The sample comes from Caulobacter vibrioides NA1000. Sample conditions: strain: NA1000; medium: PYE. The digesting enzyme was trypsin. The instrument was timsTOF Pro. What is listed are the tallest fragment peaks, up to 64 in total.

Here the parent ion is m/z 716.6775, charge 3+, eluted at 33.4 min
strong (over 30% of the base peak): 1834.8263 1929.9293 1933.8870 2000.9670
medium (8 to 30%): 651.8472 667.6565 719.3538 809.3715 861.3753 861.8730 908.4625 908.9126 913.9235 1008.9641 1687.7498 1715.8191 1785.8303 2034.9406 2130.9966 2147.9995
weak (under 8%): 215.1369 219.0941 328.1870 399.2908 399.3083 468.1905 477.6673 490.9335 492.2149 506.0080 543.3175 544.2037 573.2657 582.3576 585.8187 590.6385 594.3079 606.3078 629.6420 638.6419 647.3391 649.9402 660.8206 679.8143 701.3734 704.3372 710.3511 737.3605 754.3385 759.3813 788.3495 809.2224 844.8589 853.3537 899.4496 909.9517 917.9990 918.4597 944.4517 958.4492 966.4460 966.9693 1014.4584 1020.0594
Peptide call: LTVIDTGGHTLGHVSYYDAE [60%]
Observed mass: 2147.011 Da
Matched peaks: y2 (219.0941), y8(2+) (492.2149), y16(2+) (861.3753), y17 (1834.8263), y18 (1933.8870), y19 (2034.9406), b2 (215.1369), b13(2+) (651.8472), b14(2+) (701.3734), b18 (1929.9293), b19 (2000.9670), y17-H2O(2+) (908.9126), y18-H2O(2+) (958.4492), y19-H2O(2+) (1008.9641), internal-VID (328.1870), y16(2+) iso1 (861.8730)